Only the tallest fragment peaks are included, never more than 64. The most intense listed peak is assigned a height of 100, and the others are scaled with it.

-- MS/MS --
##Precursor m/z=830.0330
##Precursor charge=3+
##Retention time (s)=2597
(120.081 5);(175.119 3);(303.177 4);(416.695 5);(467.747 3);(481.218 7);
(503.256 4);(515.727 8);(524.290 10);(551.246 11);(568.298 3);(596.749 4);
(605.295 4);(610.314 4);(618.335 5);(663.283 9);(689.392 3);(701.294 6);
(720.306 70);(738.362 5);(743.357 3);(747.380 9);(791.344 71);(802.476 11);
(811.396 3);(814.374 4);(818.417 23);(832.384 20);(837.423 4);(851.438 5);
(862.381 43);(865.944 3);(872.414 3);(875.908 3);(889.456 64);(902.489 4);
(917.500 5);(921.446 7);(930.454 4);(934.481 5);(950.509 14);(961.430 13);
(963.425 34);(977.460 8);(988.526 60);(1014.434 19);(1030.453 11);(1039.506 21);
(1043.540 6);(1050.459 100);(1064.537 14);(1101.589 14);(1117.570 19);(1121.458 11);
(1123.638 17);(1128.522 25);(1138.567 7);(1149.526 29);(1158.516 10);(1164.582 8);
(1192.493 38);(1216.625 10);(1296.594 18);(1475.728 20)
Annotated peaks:
y1 +R	175.12
y3 +GA	303.18
y5 +AE	503.26
y6 +C[Carbamidomethyl]	663.28
y7 +G	720.31
y8 +A	791.34
y9 +A	862.38
y10 +T	963.43
y11 +S	1050.46
y12 +V	1149.53
y13 +F	1296.59
b9	832.38
b10 +E	961.43
b11 +C[Carbamidomethyl]	1121.46
b12 +A	1192.49
b8-H2O	701.29
b9-H2O	814.37
F immonium	120.08
Matches:
1) AM[Oxidation]GGATDVIEC[Carbamidomethyl]AFVSTAAGC[Carbamidomethyl]AEGAR, probability 0.99
Modified residues: oxidation on M2, carbamidomethylation on C11 and carbamidomethylation on C20
Formula: C100H162N30O38S3
Precursor error: -2.3 ppm
Explained intensity: 49%
From protein: Malate dehydrogenase (PPAR00522_LOCUS4260, A0A6U0UL10)
Position in protein: 265-289
Measured neutral mass: 2487.077 Da

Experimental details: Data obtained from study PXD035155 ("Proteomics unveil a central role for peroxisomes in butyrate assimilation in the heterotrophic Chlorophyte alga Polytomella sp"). Sample: Polytomella sp. SAG 198.80. Conditions of this sample: strain: SAG 198.80; material: cells; medium: HBP medium with butyrate (1 gC/L); time: exponential growth phase. Enzyme: trypsin. The mass spectrometer was Q Exactive HF.